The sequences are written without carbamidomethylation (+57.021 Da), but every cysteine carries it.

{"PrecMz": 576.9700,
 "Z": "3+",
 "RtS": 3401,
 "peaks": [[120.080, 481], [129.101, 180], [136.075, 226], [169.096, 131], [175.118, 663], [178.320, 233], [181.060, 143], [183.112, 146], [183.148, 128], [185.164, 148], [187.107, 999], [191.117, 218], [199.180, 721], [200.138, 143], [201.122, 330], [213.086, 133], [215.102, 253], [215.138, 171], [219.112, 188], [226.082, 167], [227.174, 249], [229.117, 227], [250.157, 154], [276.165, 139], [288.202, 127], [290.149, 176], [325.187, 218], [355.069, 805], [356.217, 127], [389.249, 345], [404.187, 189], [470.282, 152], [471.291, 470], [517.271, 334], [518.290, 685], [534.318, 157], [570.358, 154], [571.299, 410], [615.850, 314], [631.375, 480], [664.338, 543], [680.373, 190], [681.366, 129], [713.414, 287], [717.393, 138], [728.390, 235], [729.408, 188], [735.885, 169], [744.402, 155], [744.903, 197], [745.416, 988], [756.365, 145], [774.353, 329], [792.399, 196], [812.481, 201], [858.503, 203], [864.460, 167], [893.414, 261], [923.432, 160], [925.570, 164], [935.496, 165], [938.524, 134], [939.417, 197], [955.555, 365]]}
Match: LIESSDEPLNLEITR, firm
Modified residues: none
Precursor mass error: -3.5 ppm
Cleavages seen: 10 of 14
Source protein: Abortive phage infection protein C-terminal domain-containing protein (MMP0481, Q6LZZ2)
Taxon: Methanococcus maripaludis
Order taken from the database: S4-E7
Ions assigned:
y1	175.118
a2	199.180
b2	227.174
y2	276.165
int. PLN	325.187
b3	356.217
y3	389.249
y4	518.290
precursor-NH3(3+)	571.299
y5	631.375
y6-NH3	728.390
y6	745.416
b7	774.353
y7	858.503
y8-NH3	938.524
y8	955.555

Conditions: Sample source (organism): Methanococcus maripaludis. Sample conditions: material: Strep-Tactin affinity-purified protein complexes. Proteins were cut into peptides with trypsin. Tandem mass spectra were obtained on Orbitrap Fusion Lumos.